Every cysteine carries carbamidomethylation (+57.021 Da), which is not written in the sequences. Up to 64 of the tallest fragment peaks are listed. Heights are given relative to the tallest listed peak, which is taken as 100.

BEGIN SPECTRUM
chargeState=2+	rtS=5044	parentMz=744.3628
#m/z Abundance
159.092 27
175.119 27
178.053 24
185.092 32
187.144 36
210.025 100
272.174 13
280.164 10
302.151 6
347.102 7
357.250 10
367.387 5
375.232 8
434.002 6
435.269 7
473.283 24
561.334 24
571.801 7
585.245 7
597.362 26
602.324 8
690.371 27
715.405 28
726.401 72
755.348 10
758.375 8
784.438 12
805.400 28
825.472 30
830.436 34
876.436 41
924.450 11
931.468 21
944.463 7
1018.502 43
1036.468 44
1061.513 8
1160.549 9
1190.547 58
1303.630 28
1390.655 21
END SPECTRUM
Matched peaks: y1 = 175.12; y4 = 473.28; y5 = 602.32; y6 = 715.41; y7 = 830.44; y9 = 1018.50; y11 = 1190.55; y12 = 1303.63; y13 = 1390.66; b2 = 185.09; b3-18 = 280.16
Possible peptides:
* PSLGDGMDLEGLQR (confidence 0.99)
Elemental formula: C61H102N18O23S | Monoisotopic mass: 1486.7086 Da | Precursor error: +1.6 ppm | Matched intensity: 33% | Backbone bonds with an ion: 9 of 13 | Organism: Salmo salar | Neutral mass: 1486.711 Da

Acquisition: The sample derives from Salmo salar. Conditions of this sample: material: blood plasma. Digestion enzyme: trypsin. MS/MS acquired on Q Exactive.